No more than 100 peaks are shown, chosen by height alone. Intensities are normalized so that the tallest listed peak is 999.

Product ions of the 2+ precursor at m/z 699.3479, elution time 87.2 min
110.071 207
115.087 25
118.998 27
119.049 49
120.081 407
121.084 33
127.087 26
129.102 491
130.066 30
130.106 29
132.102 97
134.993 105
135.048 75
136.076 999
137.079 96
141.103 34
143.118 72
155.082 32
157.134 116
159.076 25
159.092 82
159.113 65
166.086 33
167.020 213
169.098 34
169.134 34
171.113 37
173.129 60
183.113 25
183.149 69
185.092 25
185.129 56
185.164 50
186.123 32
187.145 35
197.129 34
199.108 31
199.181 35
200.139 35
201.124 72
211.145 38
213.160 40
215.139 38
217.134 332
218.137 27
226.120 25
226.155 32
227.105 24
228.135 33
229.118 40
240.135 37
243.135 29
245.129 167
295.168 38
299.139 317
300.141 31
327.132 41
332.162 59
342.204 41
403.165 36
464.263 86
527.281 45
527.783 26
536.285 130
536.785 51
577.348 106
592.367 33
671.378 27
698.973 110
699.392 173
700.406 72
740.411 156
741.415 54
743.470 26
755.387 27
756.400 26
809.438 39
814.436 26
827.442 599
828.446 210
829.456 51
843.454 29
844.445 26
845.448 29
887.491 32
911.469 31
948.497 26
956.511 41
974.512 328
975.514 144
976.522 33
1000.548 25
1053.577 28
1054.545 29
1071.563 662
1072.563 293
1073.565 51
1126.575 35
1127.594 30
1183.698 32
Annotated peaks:
  464.263 y4
  577.348 y5
  740.411 y6
  827.442 y7
  974.512 y8
  1071.563 y9
  536.285 y9++
  327.132 b2
  809.438 y7-H2O
  1054.545 y9-NH3
  527.281 y9-H2O++
  299.139 a2
  217.134 int. PF-CO
  245.129 int. PF
  332.162 int. PFS
  120.081 F immonium
  136.076 Y immonium
  121.084 F immonium iso1
  137.079 Y immonium iso1
  218.137 int. PF-CO iso1
  300.141 a2 iso1
  527.783 y9-H2O++ iso1
  536.785 y9++ iso1
  741.415 y6 iso1
  828.446 y7 iso1
  829.456 y7 iso2
  975.514 y8 iso1
  976.522 y8 iso2
  1072.563 y9 iso1
  1073.565 y9 iso2
Best candidate: YYPFSYLFRAA
Confidence: very high, 99%
Formula: C71H92N14O16
Error: -0.2 ppm
Intensity explained: 59%
Cleavages seen: 6 of 10
Protein match: Cytosolic purine 5'-nucleotidase (NT5C2, P49902)
Protein positions: 470-480
Protein's organism: Homo sapiens
Neutral mass: 1396.681 Da

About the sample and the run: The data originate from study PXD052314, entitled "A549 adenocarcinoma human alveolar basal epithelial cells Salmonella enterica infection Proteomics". The study covers Escherichia coli and Homo sapiens. Recorded for this sample: strain: A549; material: cells. No protease was used to prepare these peptides. The measurements used Orbitrap Exploris 480 as the mass spectrometer and HCD for fragmentation.